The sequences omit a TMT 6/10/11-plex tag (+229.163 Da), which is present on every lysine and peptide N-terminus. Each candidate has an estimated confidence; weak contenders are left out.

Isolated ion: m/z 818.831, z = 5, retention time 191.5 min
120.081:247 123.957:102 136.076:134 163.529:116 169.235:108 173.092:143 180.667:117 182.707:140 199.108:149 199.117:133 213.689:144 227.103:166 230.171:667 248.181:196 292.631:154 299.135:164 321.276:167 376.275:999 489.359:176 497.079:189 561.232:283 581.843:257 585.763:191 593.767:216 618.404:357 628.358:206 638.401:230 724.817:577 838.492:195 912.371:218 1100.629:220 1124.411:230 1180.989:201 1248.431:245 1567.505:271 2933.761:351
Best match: VAGNGPLGEAEDLLYPGGSFDPLGLATDPEAFAELK selected as M+1
Match probability: 60%
Alternatives: other (40%)
Assigned peaks:
y1 376.275
y2 489.359
y3 618.404
b5 628.358
b7 838.492
internal-PGGS 299.135
internal-PGGSFD 561.232
imm F 120.081
imm Y 136.076
cleaved tag 230.171

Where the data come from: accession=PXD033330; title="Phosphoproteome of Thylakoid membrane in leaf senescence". Species sampled: Arabidopsis thaliana. Sample details: material: leaf thylakoid membrane; extract: phosphopeptides (Fe3+-NTA IMAC enrichment); fraction: 03. Peptides were generated by digestion with trypsin. Source instrument: Q Exactive.